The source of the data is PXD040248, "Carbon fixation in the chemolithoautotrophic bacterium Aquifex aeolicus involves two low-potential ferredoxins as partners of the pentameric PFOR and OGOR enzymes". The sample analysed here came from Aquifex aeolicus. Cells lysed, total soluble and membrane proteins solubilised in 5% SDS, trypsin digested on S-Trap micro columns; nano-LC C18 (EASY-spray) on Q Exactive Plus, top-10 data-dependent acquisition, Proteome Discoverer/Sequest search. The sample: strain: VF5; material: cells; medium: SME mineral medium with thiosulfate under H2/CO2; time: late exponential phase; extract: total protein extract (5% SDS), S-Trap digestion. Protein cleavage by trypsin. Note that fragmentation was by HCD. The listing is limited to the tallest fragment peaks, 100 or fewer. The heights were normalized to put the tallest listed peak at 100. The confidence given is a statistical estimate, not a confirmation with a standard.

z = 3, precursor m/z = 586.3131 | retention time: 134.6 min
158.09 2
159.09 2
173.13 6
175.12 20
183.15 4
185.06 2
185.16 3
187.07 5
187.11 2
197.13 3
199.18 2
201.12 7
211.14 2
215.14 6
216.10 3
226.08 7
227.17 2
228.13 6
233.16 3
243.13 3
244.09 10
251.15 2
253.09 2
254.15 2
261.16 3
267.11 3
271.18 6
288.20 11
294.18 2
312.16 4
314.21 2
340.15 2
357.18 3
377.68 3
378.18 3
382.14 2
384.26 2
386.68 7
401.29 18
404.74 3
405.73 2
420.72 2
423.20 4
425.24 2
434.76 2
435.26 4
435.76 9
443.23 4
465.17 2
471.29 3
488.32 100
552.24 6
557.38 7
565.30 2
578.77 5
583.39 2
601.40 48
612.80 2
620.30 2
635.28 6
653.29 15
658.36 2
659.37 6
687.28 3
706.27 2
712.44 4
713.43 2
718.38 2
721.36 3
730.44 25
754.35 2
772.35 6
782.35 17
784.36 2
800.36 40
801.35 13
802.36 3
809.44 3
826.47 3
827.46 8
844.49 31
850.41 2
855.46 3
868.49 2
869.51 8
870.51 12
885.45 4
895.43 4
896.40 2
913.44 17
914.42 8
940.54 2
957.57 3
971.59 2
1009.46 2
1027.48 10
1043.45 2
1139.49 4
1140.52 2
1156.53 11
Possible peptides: {"GLDHETFLNELSLLR": "99%"}
Modified residues: none | Calculated monoisotopic mass: 1755.9155 Da | Explained intensity: 72% | Bonds covered: 11 of 14 | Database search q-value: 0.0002 | Protein: DUF505 domain-containing protein (aq_752, O66955) | Cleavage: one end was not made by the enzyme | Residues the ladder does not order: G1-H4
Ion assignments:
158.09 y1-NH3
173.13 int(LS-CO)
175.12 y1
199.18 int(LL-CO)
201.12 int(LS)
215.14 int(EL-CO)
216.10 int(NE-CO)
226.08 int(NE-H2O)
227.17 int(LL)
228.13 int(LN)
233.16 int(FL-CO)
243.13 int(EL)
244.09 int(NE)
253.09 int(DH)
261.16 int(FL)
267.11 int(HE)
271.18 y2-NH3
288.20 y2
314.21 int(LSL)
357.18 int(LNE)
382.14 int(DHE)
384.26 y3-NH3
401.29 y3
423.20 b4
471.29 y4-NH3
488.32 y4
552.24 b5
578.77 b10²⁺
583.39 y5-H2O
601.40 y5
635.28 b6-H2O
653.29 b6
730.44 y6
782.35 b7-H2O
800.36 b7
826.47 y7-H2O
827.46 y7-NH3
844.49 y7
885.45 a8
895.43 b8-H2O
913.44 b8
940.54 y8-NH3
957.57 y8
1027.48 b9
1139.49 b10-NH3
1156.53 b10